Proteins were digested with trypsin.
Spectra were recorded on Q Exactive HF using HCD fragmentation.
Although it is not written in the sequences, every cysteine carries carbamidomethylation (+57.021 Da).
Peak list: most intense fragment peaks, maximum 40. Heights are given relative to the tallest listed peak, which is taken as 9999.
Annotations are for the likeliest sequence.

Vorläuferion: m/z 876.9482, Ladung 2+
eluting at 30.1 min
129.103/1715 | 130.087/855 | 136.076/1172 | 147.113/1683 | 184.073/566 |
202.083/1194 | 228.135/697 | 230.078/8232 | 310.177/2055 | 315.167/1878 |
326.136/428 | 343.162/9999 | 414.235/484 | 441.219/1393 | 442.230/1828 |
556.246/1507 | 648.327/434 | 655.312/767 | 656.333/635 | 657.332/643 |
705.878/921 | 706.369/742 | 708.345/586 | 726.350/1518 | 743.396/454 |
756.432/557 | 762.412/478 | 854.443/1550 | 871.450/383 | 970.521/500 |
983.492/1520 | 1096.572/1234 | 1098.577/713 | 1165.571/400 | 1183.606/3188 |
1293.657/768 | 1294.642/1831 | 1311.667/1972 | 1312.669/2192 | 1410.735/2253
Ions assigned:
y1	147.113
y2	310.177
y3	441.219
y4	556.246
y5	655.312
y6	726.350
y7	854.443
y8	983.492
y9	1096.572
y10	1183.606
y11	1311.667
y11++	656.333
y12	1410.735
y12++	705.878
y13++	762.412
b2	230.078
b3	343.162
b4	442.230
b10	1098.577
b12	1312.669
y1-H2O	129.103
y1-NH3	130.087
y6-H2O	708.345
y11-H2O	1293.657
b3-NH3	326.136
b12-NH3++	648.327
a2	202.083
a3	315.167
a4	414.235
internal VQ	228.135
imm. Y	136.076
Rank 1: NDIVQSLEKAVDMYK
Confidence in the match: 99%
Modified residues: none; Chemical formula: C76H125N19O26S; Precursor mass error: +3.1 ppm; Intensity explained: 90%; Cleavages seen: 13 of 14; Neutral mass: 1751.882 Da; Order not shown by the fragments: N1-D2